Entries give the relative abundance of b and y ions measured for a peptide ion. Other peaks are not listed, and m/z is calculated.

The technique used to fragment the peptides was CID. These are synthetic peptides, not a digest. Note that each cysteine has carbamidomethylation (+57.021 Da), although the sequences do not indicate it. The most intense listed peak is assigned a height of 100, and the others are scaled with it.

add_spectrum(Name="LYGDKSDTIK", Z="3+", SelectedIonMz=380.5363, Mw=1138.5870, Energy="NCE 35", data={513.759: (100, "y9++"), 432.227: (95, "y8++"), 277.155: (12, "b2+"), 440.706: (6, "b8++"), 497.248: (5, "b9++"), 260.197: (5, "y2+"), 346.203: (4, "y6++"), 361.245: (4, "y3+"), 476.271: (3, "y4+"), 449.203: (3, "b4+"), 147.113: (2, "y1+"), 563.304: (2, "y5+"), 403.716: (1, "y7++"), 282.155: (1, "y5++"), 289.153: (1, "b5++"), 880.405: (1, "b8+"), 334.176: (1, "b3+"), 577.298: (1, "b5+"), 332.669: (1, "b6++"), 390.182: (1, "b7++"), 691.398: (1, "y6+"), 863.447: (1, "y8+"), 664.330: (1, "b6+"), 806.425: (1, "y7+"), 181.126: (1, "y3++")})

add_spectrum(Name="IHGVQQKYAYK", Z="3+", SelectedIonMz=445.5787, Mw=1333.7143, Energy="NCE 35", data={542.793: (100, "y9++"), 611.322: (40, "y10++"), 594.812: (9, "b10++"), 535.299: (9, "b5+"), 663.357: (9, "b6+"), 513.280: (7, "b9++"), 672.372: (6, "y5+"), 464.748: (5, "y7++"), 477.761: (5, "b8++"), 800.430: (4, "y6+"), 514.282: (4, "y8++"), 928.489: (2, "y7+"), 791.452: (2, "b7+"), 336.689: (1, "y5++"), 954.516: (1, "b8+"), 332.182: (1, "b6++"), 310.176: (1, "y2+"), 1025.553: (1, "b9+"), 1027.557: (1, "y8+"), 1084.579: (1, "y9+"), 400.719: (1, "y6++"), 308.172: (1, "b3+"), 155.592: (1, "y2++"), 126.079: (1, "b2++"), 154.589: (1, "b3++")})

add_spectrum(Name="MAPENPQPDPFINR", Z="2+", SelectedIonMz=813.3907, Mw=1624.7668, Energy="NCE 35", data={712.352: (100, "y12++"), 1083.558: (30, "y9+"), 646.367: (19, "y5+"), 858.447: (18, "y7+"), 980.414: (8, "b9+"), 768.334: (8, "b7+"), 1197.601: (5, "y10+"), 543.223: (4, "b5+"), 599.304: (3, "y10++"), 747.870: (3, "y13++"), 1337.620: (2, "b12+"), 986.505: (2, "y8+"), 542.283: (1, "y9++"), 289.162: (1, "y2+"), 1423.696: (1, "y12+"), 761.394: (1, "y6+"), 402.246: (1, "y3+"), 640.276: (1, "b6+"), 429.180: (1, "b4+"), 1451.662: (1, "b13+"), 549.314: (1, "y4+"), 1224.535: (1, "b11+"), 1326.644: (1, "y11+"), 865.387: (1, "b8+"), 493.756: (1, "y8++"), 300.138: (1, "b3+"), 1077.467: (1, "b10+"), 1494.734: (1, "y13+")})